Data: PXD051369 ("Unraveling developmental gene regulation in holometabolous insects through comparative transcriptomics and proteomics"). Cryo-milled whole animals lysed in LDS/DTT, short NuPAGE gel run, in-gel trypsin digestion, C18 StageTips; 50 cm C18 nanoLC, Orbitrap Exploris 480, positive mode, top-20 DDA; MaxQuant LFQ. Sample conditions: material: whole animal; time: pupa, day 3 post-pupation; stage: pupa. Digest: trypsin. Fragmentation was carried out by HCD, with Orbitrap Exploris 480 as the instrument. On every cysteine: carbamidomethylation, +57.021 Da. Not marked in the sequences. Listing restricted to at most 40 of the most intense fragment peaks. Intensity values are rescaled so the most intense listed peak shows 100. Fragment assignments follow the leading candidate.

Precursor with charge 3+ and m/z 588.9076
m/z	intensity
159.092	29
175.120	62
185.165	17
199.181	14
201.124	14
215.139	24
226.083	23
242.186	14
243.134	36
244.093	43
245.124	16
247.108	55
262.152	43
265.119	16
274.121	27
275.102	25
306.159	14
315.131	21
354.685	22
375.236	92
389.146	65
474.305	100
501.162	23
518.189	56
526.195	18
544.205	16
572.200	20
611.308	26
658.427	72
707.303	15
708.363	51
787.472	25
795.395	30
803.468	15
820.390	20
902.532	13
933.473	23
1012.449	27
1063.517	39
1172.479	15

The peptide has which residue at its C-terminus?
Arginine, R.

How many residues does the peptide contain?
The peptide has 15 residues.

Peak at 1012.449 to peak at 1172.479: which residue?
A residue mass of 160.031, that of cysteine (C) with carbamidomethylation, matches the observed gap of 160.030.

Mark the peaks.
immonium W	159.092
y1	175.120
b3-18	274.121
y2	306.159
y6^2+	354.685
b4-18	389.146
y5	611.308
y6	708.363
y7	795.395
y9	1012.449
y10	1172.479

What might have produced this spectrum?
SGFDWCGCSPPHAMR (almost certain)

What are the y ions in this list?
y1, y2, y5, y6, y7, y9 and y10.

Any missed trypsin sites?
Missed cleavages: none.

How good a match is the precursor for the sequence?
Taking 588.9062 as the calculated m/z, the error equals +2.4 ppm.

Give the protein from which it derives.
RRM domain-containing protein (A0A8R2LVV3), residues 438 to 452 (other genes whose proteins hold it: 7).